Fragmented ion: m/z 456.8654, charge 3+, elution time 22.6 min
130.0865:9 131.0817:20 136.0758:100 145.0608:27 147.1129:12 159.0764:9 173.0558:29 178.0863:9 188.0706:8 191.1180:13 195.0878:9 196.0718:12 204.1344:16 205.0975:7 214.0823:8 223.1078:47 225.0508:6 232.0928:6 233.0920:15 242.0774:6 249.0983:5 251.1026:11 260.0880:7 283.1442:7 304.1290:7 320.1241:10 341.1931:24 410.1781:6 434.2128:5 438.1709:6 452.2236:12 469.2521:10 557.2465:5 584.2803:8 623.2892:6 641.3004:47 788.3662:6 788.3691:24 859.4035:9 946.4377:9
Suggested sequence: DGSYSAFGDQHGK
Confidence in the match: confident
Mods: none
Chemical formula: C58H81N17O22
Calculated monoisotopic mass: 1367.5742 Da
Matched intensity: 83%
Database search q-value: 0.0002
Source protein: Alpha-2-macroglobulin (A2M, F6QAD8)
Location: 1017-1029
Organism: Equus caballus
Measured neutral mass: 1367.574 Da
Stretches of unproven order: D1-G2
Marked peaks: 130.0865 [y1-NH3], 131.0817 [int SA-CO], 136.0758 [Imm-Y], 145.0608 [a2], 147.1129 [y1], 159.0764 [int SA], 173.0558 [b2], 195.0878 [int HG], 204.1344 [y2], 205.0975 [int FG], 223.1078 [int SY-CO], 232.0928 [a3], 233.0920 [int SY-H2O], 242.0774 [b3-H2O], 251.1026 [int SY], 260.0880 [b3], 320.1241 [int FGD], 341.1931 [y3], 438.1709 [int GDQH], 452.2236 [y4-NH3], 469.2521 [y4], 584.2803 [y5], 623.2892 [y6-H2O], 641.3004 [y6], 788.3691 [y7], 859.4035 [y8], 946.4377 [y9]

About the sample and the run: This one is from Equus caballus. Conditions of this sample: material: synovial fluid; health: osteoarthritis; extract: ProteoMiner low-abundance protein enrichment, on-bead tryptic digest. For digestion, trypsin was used. Spectrometer: Q Exactive.